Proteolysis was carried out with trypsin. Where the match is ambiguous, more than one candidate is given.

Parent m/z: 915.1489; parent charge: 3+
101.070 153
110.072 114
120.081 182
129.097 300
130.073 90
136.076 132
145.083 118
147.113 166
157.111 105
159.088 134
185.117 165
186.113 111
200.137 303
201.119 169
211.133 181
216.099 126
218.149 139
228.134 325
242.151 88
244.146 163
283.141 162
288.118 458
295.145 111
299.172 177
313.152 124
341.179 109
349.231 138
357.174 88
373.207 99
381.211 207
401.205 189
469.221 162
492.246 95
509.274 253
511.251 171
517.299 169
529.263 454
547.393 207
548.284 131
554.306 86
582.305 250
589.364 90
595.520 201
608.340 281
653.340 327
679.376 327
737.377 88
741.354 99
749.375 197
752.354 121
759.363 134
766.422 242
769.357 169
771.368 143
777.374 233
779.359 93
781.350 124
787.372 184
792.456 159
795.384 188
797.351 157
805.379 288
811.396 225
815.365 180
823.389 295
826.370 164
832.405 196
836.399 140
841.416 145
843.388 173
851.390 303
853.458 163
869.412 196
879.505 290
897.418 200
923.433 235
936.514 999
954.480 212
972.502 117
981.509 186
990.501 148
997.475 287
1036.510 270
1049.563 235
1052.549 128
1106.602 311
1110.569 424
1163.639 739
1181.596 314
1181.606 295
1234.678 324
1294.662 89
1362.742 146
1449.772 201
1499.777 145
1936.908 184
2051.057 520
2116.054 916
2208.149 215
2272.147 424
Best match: TADLQPGQWIAISGAAGGLGSLAVQYAK (prob. 0.99)
PTMs: none; Molecular formula: C123H195N33O38; Calculated mass: 2742.4341 Da; Explained intensity: 43%; Measured neutral mass: 2742.425 Da
Identified fragments:
- Imm-Q, 101.070
- Imm-Y, 136.076
- y1+, 147.113
- int(SGA), 216.099
- y2+, 218.149
- int(GGL), 228.134
- int(QPG), 283.141
- b3+, 288.118
- int(AVQ), 299.172
- int(DLQ), 357.174
- a4+, 373.207
- y3+, 381.211
- b4+, 401.205
- int(PGQW), 469.221
- y4-NH3+, 492.246
- y4+, 509.274
- b5-H2O+, 511.251
- b5+, 529.263
- int(PGQWI), 582.305
- y5+, 608.340
- int(PGQWIA), 653.340
- y6+, 679.376
- y7+, 792.456
- b8+, 811.396
- y8+, 879.505
- y9+, 936.514
- b9+, 997.475
- y11+, 1106.602
- b10+, 1110.569
- y12+, 1163.639
- b11+, 1181.596
- y13+, 1234.678
- b12+, 1294.662
- y15+, 1362.742
- y16+, 1449.772